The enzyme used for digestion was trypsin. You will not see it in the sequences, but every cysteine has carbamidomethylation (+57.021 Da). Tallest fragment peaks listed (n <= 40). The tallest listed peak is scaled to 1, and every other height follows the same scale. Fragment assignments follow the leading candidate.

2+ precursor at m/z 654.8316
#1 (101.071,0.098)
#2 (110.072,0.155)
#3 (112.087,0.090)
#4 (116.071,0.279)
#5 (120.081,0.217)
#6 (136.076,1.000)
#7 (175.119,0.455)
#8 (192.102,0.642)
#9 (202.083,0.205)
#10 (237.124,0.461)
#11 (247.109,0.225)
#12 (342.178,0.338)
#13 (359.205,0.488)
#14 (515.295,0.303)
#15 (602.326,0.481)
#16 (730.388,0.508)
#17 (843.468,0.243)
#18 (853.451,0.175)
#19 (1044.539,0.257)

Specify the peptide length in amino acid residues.
Number of residues: 12.

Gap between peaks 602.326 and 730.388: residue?
The difference is 128.062, which corresponds to glutamine (Q), residue mass 128.059.

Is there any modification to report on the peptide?
None to report.

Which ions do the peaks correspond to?
y1 (175.119), y3 (359.205), y5 (515.295), y6 (602.326), y7 (730.388), y8 (843.468), y10 (1044.539), y3-NH3 (342.178), b2-H2O (247.109), a2 (237.124), int(SN) (202.083), immonium Q (101.071), immonium R-NH3 (112.087), immonium Y (136.076)

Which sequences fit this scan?
YTSNLQSGVPSR (0.99)